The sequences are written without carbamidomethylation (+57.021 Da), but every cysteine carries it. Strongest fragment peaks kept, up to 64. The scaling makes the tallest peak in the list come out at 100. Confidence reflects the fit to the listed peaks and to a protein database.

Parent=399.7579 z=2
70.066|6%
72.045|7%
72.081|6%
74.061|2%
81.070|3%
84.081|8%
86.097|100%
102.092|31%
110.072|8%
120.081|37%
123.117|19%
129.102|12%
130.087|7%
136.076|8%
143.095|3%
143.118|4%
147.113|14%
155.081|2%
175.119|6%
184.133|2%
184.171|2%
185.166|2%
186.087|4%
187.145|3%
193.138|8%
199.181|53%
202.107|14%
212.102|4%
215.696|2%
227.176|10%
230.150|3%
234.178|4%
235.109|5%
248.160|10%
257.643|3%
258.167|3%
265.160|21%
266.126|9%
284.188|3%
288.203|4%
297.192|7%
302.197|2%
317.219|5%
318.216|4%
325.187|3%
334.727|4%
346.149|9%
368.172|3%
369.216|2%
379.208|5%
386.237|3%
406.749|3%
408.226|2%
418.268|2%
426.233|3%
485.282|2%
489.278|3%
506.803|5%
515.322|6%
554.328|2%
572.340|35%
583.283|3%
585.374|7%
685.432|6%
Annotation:
imm(L/I): 86.097
a2: 199.181
y6: 572.340
y1: 147.113
y1-H2O: 129.102
b2: 227.176
y2: 248.160
imm(K-NH3): 84.081
y1-NH3: 130.087
y5: 515.322
imm(P): 70.066
y7: 685.432
internal GPG: 212.102
y5++: 258.167
internal LGPG: 325.187
y2-H2O: 230.150
internal PGLT: 369.216
y6-H2O: 554.328
y4: 418.268
internal GP: 155.081
imm(T): 74.061
Peptide: LLGPGLTK [very high]
Molecular formula: C37H67N9O10 | Theoretical neutral mass: 797.5011 Da | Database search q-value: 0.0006 | Source protein: 60S ribosomal protein L10A (Esi_0005_0219, D8LNU8) | Residues: 135-142 | Organism: Ectocarpus siliculosus

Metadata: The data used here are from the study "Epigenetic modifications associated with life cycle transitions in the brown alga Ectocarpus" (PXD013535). Source organism: Ectocarpus siliculosus. Sample conditions: strain: Ec32; material: histones from isolated nuclei; extract: acid-extracted histones, SDS-PAGE gel band, protease digest. Peptides were produced with trypsin as the protease. The peptide ions were fragmented by HCD; the mass spectrometer was Q Exactive HF-X.